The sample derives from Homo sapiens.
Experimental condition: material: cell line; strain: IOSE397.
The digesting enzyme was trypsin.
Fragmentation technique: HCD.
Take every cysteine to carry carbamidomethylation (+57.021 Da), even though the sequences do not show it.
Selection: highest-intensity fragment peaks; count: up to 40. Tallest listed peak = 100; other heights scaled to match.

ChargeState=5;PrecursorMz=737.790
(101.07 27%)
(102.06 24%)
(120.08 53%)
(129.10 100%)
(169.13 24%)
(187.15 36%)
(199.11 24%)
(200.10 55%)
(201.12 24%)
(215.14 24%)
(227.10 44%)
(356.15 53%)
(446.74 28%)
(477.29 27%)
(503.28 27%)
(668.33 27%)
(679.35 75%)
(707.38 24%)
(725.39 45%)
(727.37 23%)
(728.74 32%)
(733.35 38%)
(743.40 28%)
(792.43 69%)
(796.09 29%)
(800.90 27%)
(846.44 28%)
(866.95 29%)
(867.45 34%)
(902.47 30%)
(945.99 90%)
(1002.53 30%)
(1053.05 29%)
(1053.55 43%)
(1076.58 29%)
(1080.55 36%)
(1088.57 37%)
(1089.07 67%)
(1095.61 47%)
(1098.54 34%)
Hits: {"Q(deam)SKPVTTPEEIAQVATISANGDKEIGNIISDAMKK": "high"}
PTMs: deamidation on Q1 | Theoretical neutral mass: 3683.8928 Da | Explained intensity: 60% | Backbone bonds with an ion: 12 of 34 | Taxon: Homo sapiens | Observed mass: 3683.914 Da | Residues whose order the peaks leave open: Q1-T7, P8-E10, I11-V14, N20-I25, G26-I28, S30-D31, A32-K35
Peaks accounted for:
y4+	477.29
y6+	679.35
y7+	792.43
y10+	1076.58
y16++	866.95
y17++	902.47
y18++	945.99
y19++	1002.53
y20++	1053.05
y21++	1088.57
b7+	743.40
b10+	1098.54
y1-H2O+	129.10
b7-H2O+	725.39
b21-H2O++	1053.55
a1+	102.06
internal PEE	356.15
internal PEEIAQ	668.33
imm. Q	101.07
y16++ iso1	867.45
y21++ iso1	1089.07